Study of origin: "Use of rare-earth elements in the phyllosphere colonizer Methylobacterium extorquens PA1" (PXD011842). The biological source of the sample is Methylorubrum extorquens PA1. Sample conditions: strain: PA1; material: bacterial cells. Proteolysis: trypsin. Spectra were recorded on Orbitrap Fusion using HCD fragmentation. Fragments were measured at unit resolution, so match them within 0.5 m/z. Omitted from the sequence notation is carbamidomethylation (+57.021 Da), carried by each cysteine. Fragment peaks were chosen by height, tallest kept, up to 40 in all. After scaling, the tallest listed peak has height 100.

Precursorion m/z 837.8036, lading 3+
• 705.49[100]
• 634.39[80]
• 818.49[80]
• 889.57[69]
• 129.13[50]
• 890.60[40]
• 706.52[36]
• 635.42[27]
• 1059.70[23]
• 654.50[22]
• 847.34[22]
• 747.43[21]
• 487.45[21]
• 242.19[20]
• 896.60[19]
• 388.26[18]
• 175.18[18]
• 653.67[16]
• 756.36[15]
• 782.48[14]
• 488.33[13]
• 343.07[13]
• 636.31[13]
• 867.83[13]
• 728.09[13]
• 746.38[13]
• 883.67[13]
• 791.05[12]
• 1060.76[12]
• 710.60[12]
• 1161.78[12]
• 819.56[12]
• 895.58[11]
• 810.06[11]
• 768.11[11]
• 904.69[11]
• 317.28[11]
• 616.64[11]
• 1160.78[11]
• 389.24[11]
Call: LKPGGTLVEPTSGNTGIALAFVAAAR - 90%
Elemental formula: C112H187N31O34; Mass error: +1.3 ppm; Share of listed intensity explained: 64%; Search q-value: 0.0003; Precursor neutral mass: 2510.389 Da
Fragment annotation:
- y1, 175.18
- b2, 242.19
- y3, 317.28
- y4, 388.26
- y5, 487.45
- y6, 634.39
- y6 iso1, 635.42
- y7, 705.49
- y7 iso1, 706.52
- y8, 818.49
- y8 iso1, 819.56
- b18++, 847.34
- y9, 889.57
- y9 iso1, 890.60
- b9, 895.58
- y11, 1059.70
- y11 iso1, 1060.76
- y12, 1160.78